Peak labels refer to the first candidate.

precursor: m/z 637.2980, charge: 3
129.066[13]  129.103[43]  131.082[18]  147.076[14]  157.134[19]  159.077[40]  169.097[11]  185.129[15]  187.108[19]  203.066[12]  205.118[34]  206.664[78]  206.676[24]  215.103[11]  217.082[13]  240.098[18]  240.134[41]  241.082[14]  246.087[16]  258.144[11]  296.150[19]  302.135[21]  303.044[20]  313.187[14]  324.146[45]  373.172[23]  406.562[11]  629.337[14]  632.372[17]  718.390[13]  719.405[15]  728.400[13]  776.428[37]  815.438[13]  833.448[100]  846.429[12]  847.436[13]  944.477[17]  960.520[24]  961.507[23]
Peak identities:
m/z 205.118: y2
m/z 632.372: y6
m/z 719.405: y7
m/z 776.428: y8
m/z 833.448: y9
m/z 961.507: y10
m/z 159.077: b2
m/z 258.144: b3
m/z 373.172: b4
m/z 187.108: y2-H2O
m/z 815.438: y9-H2O
m/z 944.477: y10-NH3
m/z 240.134: b3-H2O
m/z 131.082: a2
m/z 157.134: int. AL-CO
m/z 185.129: int. AL
m/z 203.066: int. DS
m/z 215.103: int. VD
m/z 217.082: int. SE
m/z 302.135: int. SVD
Candidate: ASVDSGSSEEQGGSSRALVS
Est. probability: 90%
Modified residues: none
Formula: C74H124N24O35
Theoretical neutral mass: 1908.8661 Da
Precursor error: +3.2 ppm
Cleavages seen: 9 of 19
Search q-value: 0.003
Protein match: Polymeric immunoglobulin receptor (PIGR, P01833)
Residues: 623-642
Species: Homo sapiens
Neutral mass: 1908.872 Da
Specificity: one end was not made by the enzyme
Residues whose order the peaks leave open: A1-S2, S5-E10, S15-L18, V19-S20

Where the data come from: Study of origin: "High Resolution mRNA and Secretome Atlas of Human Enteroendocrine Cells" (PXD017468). Sample source (organism): Homo sapiens. Sample conditions: material: organoid conditioned medium; treatment: forskolin; dose: 10 µM; time: 24 h secretion after 5 days differentiation; extract: 10 kDa filtrate, endogenous peptides. Digest: trypsin. Recorded with HCD fragmentation (instrument: Q Exactive HF).